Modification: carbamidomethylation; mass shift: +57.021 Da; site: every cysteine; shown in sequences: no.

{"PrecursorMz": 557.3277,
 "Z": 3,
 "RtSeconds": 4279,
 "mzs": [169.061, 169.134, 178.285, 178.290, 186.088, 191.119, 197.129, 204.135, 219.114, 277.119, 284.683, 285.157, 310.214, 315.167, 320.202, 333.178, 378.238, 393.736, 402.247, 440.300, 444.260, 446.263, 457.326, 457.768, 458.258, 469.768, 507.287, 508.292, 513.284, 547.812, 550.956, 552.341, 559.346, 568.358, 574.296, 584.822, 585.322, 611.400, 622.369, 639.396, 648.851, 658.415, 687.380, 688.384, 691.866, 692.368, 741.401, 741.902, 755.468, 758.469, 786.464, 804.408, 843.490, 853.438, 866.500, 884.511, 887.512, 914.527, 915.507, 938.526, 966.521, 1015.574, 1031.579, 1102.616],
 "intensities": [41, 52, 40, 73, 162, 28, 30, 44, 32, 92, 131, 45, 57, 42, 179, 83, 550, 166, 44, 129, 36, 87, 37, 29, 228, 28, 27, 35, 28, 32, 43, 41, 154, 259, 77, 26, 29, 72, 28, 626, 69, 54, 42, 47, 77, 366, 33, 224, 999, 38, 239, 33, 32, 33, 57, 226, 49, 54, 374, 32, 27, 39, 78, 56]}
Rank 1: RLGIQAFEPVLIEGK
Chance of being right: 0.99
Competing matches: nothing close
Molecular formula: C77H128N20O21
Explained intensity: 74%
Cleavages seen: 10 of 14
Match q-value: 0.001
From protein: DNA-directed RNA polymerase subunit beta' (rpoC, P0A8T8)
Neutral mass: 1668.961 Da
Fragment assignments: {"204.135": "y2", "333.178": "y3", "446.263": "y4", "559.346": "y5", "658.415": "y6", "755.468": "y7", "378.238": "y7++", "884.511": "y8", "1031.579": "y9", "1102.616": "y10", "440.300": "b4", "568.358": "b5", "284.683": "b5++", "639.396": "b6", "320.202": "b6++", "786.464": "b7", "393.736": "b7++", "915.507": "b8", "458.258": "b8++", "315.167": "y3-H2O", "866.500": "y8-H2O", "507.287": "y9-H2O++", "622.369": "b6-NH3", "611.400": "a6", "758.469": "a7", "887.512": "a8", "169.134": "int PV-CO", "191.119": "int AF-CO", "197.129": "int PV", "219.114": "int AF", "277.119": "int FE", "310.214": "int PVL", "552.341": "int PVLIE"}

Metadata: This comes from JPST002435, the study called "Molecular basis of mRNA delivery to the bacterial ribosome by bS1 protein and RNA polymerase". The sample derives from Escherichia coli. Experimental condition: fraction: peptide SEC fraction 9. Digestion: trypsin. Note that the data were acquired on Orbitrap Fusion Lumos with HCD fragmentation.